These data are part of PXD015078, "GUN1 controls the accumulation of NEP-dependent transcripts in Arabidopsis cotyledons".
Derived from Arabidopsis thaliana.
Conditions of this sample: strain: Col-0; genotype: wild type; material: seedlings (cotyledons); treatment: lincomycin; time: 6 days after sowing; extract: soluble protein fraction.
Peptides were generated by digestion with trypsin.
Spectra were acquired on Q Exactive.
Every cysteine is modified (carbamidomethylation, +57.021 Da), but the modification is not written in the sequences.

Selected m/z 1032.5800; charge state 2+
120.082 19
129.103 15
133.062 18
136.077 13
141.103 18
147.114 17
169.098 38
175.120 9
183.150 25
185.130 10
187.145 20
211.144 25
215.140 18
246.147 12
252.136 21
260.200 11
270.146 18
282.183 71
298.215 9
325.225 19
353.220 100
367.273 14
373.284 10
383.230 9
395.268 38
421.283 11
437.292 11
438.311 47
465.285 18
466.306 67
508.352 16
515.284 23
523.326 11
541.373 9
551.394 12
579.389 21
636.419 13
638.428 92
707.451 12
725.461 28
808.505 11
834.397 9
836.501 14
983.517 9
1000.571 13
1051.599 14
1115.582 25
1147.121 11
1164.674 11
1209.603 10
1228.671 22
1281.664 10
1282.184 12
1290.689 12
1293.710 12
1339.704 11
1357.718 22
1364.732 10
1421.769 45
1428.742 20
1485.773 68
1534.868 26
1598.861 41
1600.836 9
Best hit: APIAILGAEIDQM[Oxidation]SPPALLK
Confidence: 99%
Lower-ranked matches: none found
Calculated monoisotopic mass: 2063.1337 Da
Mass error: +5.7 ppm
Intensity explained: 74%
Backbone bonds with an ion: 15 of 19
Observed mass: 2063.145 Da
Order taken from the database: A1-P2, D11-M13, P16-A17
Assigned peaks:
120.082 19 none
129.103 15 y1-18
133.062 18 none
136.077 13 none
141.103 18 a2
147.114 17 y1
169.098 38 b2
175.120 9 none
183.150 25 internal PI-28
185.130 10 internal IA
187.145 20 none
211.144 25 internal PI
215.140 18 none
246.147 12 none
252.136 21 none
260.200 11 y2
270.146 18 none
282.183 71 b3
298.215 9 internal IAI
325.225 19 a4
353.220 100 b4
367.273 14 none
373.284 10 y3
383.230 9 none
395.268 38 internal PIAI
421.283 11 none
437.292 11 none
438.311 47 a5
465.285 18 none
466.306 67 b5
508.352 16 internal PIAIL
515.284 23 none
523.326 11 none
541.373 9 y5
551.394 12 a6
579.389 21 b6
636.419 13 b7
638.428 92 y6
707.451 12 b8
725.461 28 y7
808.505 11 none
834.397 9 none
836.501 14 b9
983.517 9 none
1000.571 13 none
1051.599 14 none
1115.582 25 y10
1147.121 11 none
1164.674 11 y11-64
1209.603 10 none
1228.671 22 y11
1281.664 10 none
1282.184 12 none
1290.689 12 none
1293.710 12 y12-64
1339.704 11 b13
1357.718 22 y12
1364.732 10 none
1421.769 45 y14-64
1428.742 20 y13
1485.773 68 y14
1534.868 26 y15-64
1598.861 41 y15
1600.836 9 none